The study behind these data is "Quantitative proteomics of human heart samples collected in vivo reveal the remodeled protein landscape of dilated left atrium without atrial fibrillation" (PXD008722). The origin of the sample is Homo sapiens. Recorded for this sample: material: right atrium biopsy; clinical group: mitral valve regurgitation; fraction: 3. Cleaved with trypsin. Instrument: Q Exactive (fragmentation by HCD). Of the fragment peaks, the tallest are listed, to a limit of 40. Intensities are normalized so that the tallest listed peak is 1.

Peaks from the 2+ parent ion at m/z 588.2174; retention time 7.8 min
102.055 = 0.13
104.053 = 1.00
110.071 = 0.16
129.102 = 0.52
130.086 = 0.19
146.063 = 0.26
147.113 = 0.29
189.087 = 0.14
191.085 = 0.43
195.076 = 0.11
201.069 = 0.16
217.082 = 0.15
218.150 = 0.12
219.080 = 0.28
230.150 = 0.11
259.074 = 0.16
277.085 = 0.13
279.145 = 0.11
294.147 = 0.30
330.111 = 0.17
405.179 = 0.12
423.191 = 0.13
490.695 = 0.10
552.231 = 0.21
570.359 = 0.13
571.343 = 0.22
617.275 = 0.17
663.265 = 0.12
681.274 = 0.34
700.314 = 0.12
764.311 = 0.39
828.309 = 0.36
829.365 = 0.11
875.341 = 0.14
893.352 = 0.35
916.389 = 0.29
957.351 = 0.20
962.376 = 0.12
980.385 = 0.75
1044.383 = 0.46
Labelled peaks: 147.11 y1, 294.15 y2, 423.19 y3, 552.23 y4, 681.27 y5, 828.31 y6, 957.35 y7, 1044.38 y8, 219.08 b2, 129.10 y1-H2O, 130.09 y1-NH3, 230.15 y2-CH4SO, 405.18 y3-H2O, 617.28 y5-CH4SO, 663.27 y5-H2O, 764.31 y6-CH4SO, 893.35 y7-CH4SO, 980.39 y8-CH4SO, 201.07 b2-H2O, 330.11 b3-H2O, 191.09 a2, 189.09 internal-SE-CO, 217.08 internal-SE, 259.07 internal-EM[Oxidation]-H2O, 277.09 internal-EM[Oxidation], 102.06 imm E, 104.05 imm M
Best hit: MSEM[Oxidation]EEEM[Oxidation]K (confidence 99%)
Modified residues: oxidation on M4 and oxidation on M8
Elemental formula: C44H74N10O21S3
Precursor error: +0.9 ppm
Share of listed intensity explained: 80%
Cleavages seen: 8 of 8
Taxon: Homo sapiens
Residues whose order the peaks leave open: none